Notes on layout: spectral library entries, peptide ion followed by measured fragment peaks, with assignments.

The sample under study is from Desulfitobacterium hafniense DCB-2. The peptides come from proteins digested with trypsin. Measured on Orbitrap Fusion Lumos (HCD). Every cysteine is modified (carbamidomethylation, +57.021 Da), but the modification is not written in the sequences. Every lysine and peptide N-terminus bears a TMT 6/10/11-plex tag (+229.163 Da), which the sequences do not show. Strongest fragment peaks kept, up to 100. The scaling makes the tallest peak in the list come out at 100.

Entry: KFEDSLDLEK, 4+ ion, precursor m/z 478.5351
101.072	4	?
102.056	10	immonium E
110.072	5	?
120.082	6	immonium F
136.077	6	?
141.103	19	?
157.134	5	?
169.098	9	?
173.130	3	?
173.151	8	?
175.120	4	?
176.161	7	?
178.250	18	?
178.257	7	?
183.114	4	?
186.154	3	?
188.161	5	?
201.125	10	?
215.140	3	?
230.172	85	cleaved tag
244.159	6	y2-H2O²⁺
248.182	3	?
284.126	10	?
315.262	7	?
329.241	3	?
331.220	51	?
336.221	6	?
343.257	10	?
345.200	5	?
351.149	3	?
359.216	100	?
365.241	7	?
367.755	4	b2²⁺
376.279	100	y1
377.242	5	?
386.263	3	?
393.236	11	?
418.278	3	?
432.277	9	b3²⁺
444.268	6	?
446.762	8	?
447.316	4	?
453.798	5	?
457.300	3	?
458.284	4	?
461.295	3	?
462.301	4	?
473.295	5	?
487.311	15	y2-H2O
489.290	6	?
489.363	3	?
489.790	65	b4²⁺
490.323	33	?
504.338	8	?
505.322	39	y2
506.346	4	?
519.309	13	?
524.301	9	b5-H2O²⁺
532.806	3	?
533.307	37	b5²⁺
541.323	4	?
543.374	4	?
544.297	5	?
545.300	8	?
559.333	9	?
572.327	7	?
573.331	10	?
575.344	4	?
575.851	9	?
586.380	10	?
589.849	6	b6²⁺
603.408	6	?
617.423	6	?
618.407	8	y3
619.428	6	?
630.371	9	?
647.363	55	b7²⁺
657.380	6	?
658.385	14	?
671.434	3	?
673.412	21	?
674.443	3	?
694.401	3	?
700.387	8	?
701.391	10	?
702.393	13	?
731.419	4	?
733.433	5	y4
759.413	23	?
771.468	6	?
788.440	40	?
815.475	3	?
821.446	5	?
830.451	12	?
841.464	3	?
842.506	5	?
859.477	35	?
881.430	4	?
1135.593	4	?
1136.591	8	?
Confidence in the match: secure